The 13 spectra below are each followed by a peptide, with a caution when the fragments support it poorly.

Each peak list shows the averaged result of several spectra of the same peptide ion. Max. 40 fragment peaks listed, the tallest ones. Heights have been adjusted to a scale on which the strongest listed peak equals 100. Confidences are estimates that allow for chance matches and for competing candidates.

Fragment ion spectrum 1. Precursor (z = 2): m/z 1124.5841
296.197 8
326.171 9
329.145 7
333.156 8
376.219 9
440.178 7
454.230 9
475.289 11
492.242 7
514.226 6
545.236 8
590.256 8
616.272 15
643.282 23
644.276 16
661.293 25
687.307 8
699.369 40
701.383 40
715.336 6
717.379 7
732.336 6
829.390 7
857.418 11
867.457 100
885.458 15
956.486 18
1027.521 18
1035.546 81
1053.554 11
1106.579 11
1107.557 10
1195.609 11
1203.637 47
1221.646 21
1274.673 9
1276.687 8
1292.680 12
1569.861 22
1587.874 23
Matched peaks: 296.197 -> int(PVV), 326.171 -> int(PEV), 329.145 -> int(GEAA), 333.156 -> b3, 376.219 -> y3, 454.230 -> int(PEVQ), 475.289 -> y4, 590.256 -> b6, 643.282 -> b7-H2O, 644.276 -> b7-H2O M+1, 661.293 -> b7, 701.383 -> y6, 857.418 -> b9, 867.457 -> y8-H2O, 885.458 -> y8, 956.486 -> b10, 1027.521 -> b11, 1035.546 -> y10-H2O, 1053.554 -> y10, 1107.557 -> b12-NH3, 1195.609 -> b13, 1203.637 -> y12-H2O, 1221.646 -> y12, 1569.861 -> y16-H2O, 1587.874 -> y16
Rank 1: FGQGEAAPVVAPAPAP(+15.99)APEVQTK
ID confidence: 0.80
Close rivals: FGQGEAAPVVAPAPAPAP(+15.99)EVQTK, 0.10; FGQGEAAPVVAPAP(+15.99)APAPEVQTK, 0.10
Too few site-determining ions to place the modification firmly.
Organism: Escherichia coli

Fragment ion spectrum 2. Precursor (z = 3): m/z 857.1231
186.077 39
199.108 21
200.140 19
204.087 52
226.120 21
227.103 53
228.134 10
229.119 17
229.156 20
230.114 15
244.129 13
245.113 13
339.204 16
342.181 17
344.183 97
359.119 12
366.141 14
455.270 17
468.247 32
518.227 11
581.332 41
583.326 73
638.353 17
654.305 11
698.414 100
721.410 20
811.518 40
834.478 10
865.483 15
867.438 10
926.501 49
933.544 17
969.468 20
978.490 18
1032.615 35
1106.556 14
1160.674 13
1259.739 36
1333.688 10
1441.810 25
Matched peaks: 200.140 -> y2-H2O, 359.119 -> b3, 721.410 -> y15++, 811.518 -> y9, 933.544 -> y18-H2O++, 1441.810 -> y15
Rank 1: DENITIVW(+58.01)VPGAYELPLAAGALAK
ID confidence: 0.60

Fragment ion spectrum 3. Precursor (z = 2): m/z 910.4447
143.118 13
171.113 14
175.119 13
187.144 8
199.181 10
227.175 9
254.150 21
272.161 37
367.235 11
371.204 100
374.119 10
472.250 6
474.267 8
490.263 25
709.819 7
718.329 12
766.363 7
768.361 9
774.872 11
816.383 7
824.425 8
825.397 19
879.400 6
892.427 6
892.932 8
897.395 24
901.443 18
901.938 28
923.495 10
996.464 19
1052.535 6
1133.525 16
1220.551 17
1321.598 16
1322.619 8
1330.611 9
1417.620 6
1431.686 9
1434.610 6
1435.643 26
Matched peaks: 143.118 -> a2, 171.113 -> b2, 175.119 -> y1, 254.150 -> b3-H2O, 272.161 -> b3, 367.235 -> b4-H2O, 371.204 -> y3-H2O, 472.250 -> y4-H2O, 490.263 -> y4, 709.819 -> y12-NH3++, 718.329 -> y12++, 766.363 -> y13-NH3++, 768.361 -> y6, 774.872 -> y13++, 816.383 -> y14-H2O++, 824.425 -> b8, 825.397 -> y14++, 897.395 -> y7, 901.443 -> precursor-H2O++, 901.938 -> precursor-NH3++, 923.495 -> b9, 996.464 -> y8, 1052.535 -> b10, 1133.525 -> y9, 1220.551 -> y10, 1321.598 -> y11, 1322.619 -> y11 M+1, 1330.611 -> b12, 1417.620 -> y12-H2O, 1431.686 -> b13, 1435.643 -> y12
Rank 1: GITINTSHVEYDTP(+15.99)TR
ID confidence: 0.99
PTMs: oxidation on P14 | Chemical formula: C77H122N22O29 | Bond coverage: 12 of 15

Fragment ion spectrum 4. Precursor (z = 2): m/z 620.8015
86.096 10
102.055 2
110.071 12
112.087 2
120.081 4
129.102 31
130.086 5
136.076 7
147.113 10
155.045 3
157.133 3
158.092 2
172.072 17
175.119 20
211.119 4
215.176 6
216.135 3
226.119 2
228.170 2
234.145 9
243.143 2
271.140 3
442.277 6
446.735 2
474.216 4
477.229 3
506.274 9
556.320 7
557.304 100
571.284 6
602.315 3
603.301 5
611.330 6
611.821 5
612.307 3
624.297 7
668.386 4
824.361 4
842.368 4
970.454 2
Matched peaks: 102.055 -> immonium E, 120.081 -> immonium F, 129.102 -> y1-H2O, 130.086 -> y1-NH3, 147.113 -> y1, 155.045 -> b2-NH3, 172.072 -> b2, 216.135 -> y2-H2O, 234.145 -> y2, 243.143 -> a3, 271.140 -> b3, 477.229 -> y4, 624.297 -> y5, 824.361 -> y6-H2O, 842.368 -> y6, 970.454 -> y7
Rank 1: GNVKW(+31.99)FNESK
ID confidence: 0.99
PTMs: dioxidation on W5 | Chemical formula: C55H81N15O18 | Bond coverage: 7 of 9 | Organism: Escherichia coli

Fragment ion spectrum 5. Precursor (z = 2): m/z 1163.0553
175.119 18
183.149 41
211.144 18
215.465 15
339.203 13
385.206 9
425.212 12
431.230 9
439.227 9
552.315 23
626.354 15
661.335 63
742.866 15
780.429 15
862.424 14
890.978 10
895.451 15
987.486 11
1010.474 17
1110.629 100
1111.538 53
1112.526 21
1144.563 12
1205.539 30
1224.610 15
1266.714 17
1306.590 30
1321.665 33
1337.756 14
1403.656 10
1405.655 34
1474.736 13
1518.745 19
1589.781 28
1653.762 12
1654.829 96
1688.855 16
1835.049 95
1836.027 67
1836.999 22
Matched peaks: 175.119 -> y1, 425.212 -> y3, 431.230 -> b4, 987.486 -> y17-H2O++, 1144.563 -> y9, 1403.656 -> y12, 1653.762 -> y14
Rank 1: SVFPIQSYSGN(+0.98)SELQYVSYR
ID confidence: 0.75
Close rivals: SVFPIQSYSGNSELQ(+0.98)YVSYR, 0.15
Too few site-determining ions to place the modification firmly.
Organism: Escherichia coli

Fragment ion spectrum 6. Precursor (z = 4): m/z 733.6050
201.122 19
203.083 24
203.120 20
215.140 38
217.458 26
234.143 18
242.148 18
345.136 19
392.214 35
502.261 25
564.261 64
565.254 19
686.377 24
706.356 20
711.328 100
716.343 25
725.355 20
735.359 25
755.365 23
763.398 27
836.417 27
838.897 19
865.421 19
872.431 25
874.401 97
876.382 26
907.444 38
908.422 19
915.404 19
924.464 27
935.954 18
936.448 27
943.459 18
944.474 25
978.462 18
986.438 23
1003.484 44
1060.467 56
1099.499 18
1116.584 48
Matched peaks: 201.122 -> int(TV), 215.140 -> int(TL), 234.143 -> y2, 345.136 -> b4, 392.214 -> y4, 502.261 -> b10++, 564.261 -> y6, 565.254 -> y6 M+1, 706.356 -> b14++, 711.328 -> y7, 836.417 -> b16++, 874.401 -> y8, 908.422 -> y16++, 936.448 -> b18++, 1003.484 -> b10, 1060.467 -> y9, 1116.584 -> b11
Rank 1: ATGDIATVHHLPPTLM(+15.99)AQ(+0.98)WYFGDASSK
ID confidence: 0.90
PTMs: oxidation on M16 and deamidation on Q18 | Chemical formula: C132H195N33O41S | Bond coverage: 11 of 26 | Organism: Escherichia coli

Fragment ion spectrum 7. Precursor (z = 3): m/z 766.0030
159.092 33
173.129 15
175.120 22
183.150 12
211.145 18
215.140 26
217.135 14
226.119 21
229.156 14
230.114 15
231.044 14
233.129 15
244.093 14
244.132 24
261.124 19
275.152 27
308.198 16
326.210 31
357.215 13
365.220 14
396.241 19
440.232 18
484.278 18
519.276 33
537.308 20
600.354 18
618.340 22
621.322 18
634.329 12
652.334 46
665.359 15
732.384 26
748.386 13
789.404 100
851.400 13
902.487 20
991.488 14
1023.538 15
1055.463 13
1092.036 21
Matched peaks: 159.092 -> immonium W, 175.120 -> y1, 519.276 -> y4, 618.340 -> y5, 732.384 -> y6, 789.404 -> y7, 902.487 -> y8, 1055.463 -> y16++
Rank 1: WGIDHTFEC(+305.07)IGNVNVMR
ID confidence: 0.90
PTMs: glutathionylation on C9 | Chemical formula: C97H146N28O31S3 | Bond coverage: 7 of 16 | Organism: Escherichia coli

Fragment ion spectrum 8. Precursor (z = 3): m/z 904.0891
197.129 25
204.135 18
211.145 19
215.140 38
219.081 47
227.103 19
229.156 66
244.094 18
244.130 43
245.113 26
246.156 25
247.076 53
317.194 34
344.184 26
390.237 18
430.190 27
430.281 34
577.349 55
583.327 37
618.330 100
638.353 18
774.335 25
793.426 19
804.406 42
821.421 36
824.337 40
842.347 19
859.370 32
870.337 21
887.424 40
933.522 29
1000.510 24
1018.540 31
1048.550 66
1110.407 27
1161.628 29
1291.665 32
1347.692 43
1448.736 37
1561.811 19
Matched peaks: 204.135 -> y2, 244.094 -> int(ADG), 244.130 -> int(SVG), 390.237 -> y4, 583.327 -> int(PVLSW), 618.330 -> y6, 804.406 -> y7, 1018.540 -> y9, 1110.407 -> b11, 1291.665 -> y11
Rank 1: DDGGDMADGLYPVLSWLTWPMSVGK
ID confidence: 0.90
PTMs: none | Chemical formula: C122H180N28O38S2 | Bond coverage: 7 of 24

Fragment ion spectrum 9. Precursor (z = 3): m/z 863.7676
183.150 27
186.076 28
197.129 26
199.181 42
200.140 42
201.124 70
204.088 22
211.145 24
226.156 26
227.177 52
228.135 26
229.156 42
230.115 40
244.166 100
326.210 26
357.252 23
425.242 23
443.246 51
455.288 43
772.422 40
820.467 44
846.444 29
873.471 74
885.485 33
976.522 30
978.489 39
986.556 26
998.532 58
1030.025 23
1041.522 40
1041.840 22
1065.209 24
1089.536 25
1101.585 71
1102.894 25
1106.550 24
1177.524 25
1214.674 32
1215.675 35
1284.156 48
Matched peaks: 199.181 -> a2, 226.156 -> y2-H2O, 227.177 -> b2, 244.166 -> y2, 357.252 -> y3, 425.242 -> int(PVID), 443.246 -> int(IDIT), 455.288 -> b4, 772.422 -> y7, 873.471 -> y8, 986.556 -> y9, 1101.585 -> y10, 1214.674 -> y11, 1215.675 -> y11 M+1
Rank 1: LLIDIC(+57.02)GGE(+79.97)AGPVIDITNEATLPK
ID confidence: 0.90
PTMs: carbamidomethylation on C6 and phosphorylation on E9 | Chemical formula: C110H186N27O40PS | Bond coverage: 9 of 23 | Organism: Escherichia coli

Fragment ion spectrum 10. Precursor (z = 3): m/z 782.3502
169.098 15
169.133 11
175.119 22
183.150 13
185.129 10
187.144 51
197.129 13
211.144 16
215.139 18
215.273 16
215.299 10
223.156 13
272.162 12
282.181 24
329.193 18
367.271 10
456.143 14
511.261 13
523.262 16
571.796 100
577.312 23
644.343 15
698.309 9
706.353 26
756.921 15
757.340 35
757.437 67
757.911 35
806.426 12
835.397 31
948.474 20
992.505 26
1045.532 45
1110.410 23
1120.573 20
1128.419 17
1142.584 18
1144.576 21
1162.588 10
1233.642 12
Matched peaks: 175.119 -> y1, 329.193 -> y3, 571.796 -> y10++, 577.312 -> y5, 706.353 -> y6, 835.397 -> y7, 948.474 -> y8, 1045.532 -> y9, 1142.584 -> y10
Rank 1: CPHAM(+15.99)EIC(+57.02)SSAPPLEEFTPGR
ID confidence: 0.80
Close rivals: CPH(+15.99)AMEIC(+57.02)SSAPPLEEFTPGR, 0.05
Too few site-determining ions to place the modification firmly.
Organism: Escherichia coli

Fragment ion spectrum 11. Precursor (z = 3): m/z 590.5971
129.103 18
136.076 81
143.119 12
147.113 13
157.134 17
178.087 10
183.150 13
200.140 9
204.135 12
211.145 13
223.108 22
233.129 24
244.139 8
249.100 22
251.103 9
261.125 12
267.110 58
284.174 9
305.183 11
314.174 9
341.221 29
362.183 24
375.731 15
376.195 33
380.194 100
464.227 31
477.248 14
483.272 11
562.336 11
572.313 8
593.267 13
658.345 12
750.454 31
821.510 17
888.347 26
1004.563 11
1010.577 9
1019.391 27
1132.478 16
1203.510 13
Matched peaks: 129.103 -> y1-H2O, 136.076 -> immonium Y, 147.113 -> y1, 223.108 -> a2, 251.103 -> b2, 284.174 -> y2, 483.272 -> y5
Rank 1: YSSNIALMCGSGCAGAHK
ID confidence: 0.60

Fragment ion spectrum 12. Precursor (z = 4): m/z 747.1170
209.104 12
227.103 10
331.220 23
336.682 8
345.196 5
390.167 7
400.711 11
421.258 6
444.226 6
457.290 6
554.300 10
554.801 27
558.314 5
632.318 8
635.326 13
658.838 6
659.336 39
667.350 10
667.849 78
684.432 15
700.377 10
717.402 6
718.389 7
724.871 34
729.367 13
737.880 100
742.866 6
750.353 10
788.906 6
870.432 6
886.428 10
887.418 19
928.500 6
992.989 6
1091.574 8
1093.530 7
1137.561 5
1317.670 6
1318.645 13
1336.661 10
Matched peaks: 209.104 -> b2, 336.682 -> b6++, 400.711 -> b7++, 421.258 -> b4, 444.226 -> b8++, 558.314 -> b5, 635.326 -> y6, 729.367 -> y20+++, 742.866 -> precursor-NH3++++, 750.353 -> y7, 788.906 -> y14++, 870.432 -> y15++, 992.989 -> y18++, 1093.530 -> y20++, 1137.561 -> y10
Rank 1: HAVIHNQSNGSTYTPLQHIHN(+0.98)GQGAFR
ID confidence: 0.98
PTMs: deamidation on N21 | Chemical formula: C129H193N43O40 | Bond coverage: 12 of 26 | Organism: Escherichia coli

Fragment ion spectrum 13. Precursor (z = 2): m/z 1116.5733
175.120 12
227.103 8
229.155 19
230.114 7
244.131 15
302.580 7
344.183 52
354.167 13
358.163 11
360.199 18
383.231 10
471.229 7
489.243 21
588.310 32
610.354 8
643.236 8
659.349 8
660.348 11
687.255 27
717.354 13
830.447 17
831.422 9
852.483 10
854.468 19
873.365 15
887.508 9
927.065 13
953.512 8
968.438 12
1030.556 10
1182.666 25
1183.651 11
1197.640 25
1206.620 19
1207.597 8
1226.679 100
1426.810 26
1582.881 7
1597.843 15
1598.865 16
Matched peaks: 175.120 -> y1, 244.131 -> int(GVS), 358.163 -> int(EVE), 360.199 -> y3, 471.229 -> y4-H2O, 489.243 -> y4, 588.310 -> y5, 717.354 -> y6, 830.447 -> y7, 1030.556 -> y9, 1226.679 -> y11, 1426.810 -> y13, 1582.881 -> y15
Rank 1: IFTED(+43.99)GVSIPVTVIEVEANR
ID confidence: 0.99
PTMs: carboxylation on D5 | Chemical formula: C98H158N24O35 | Bond coverage: 10 of 19 | Organism: Escherichia coli

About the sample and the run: The sample derives from Escherichia coli. For these spectra the fragmentation method was HCD.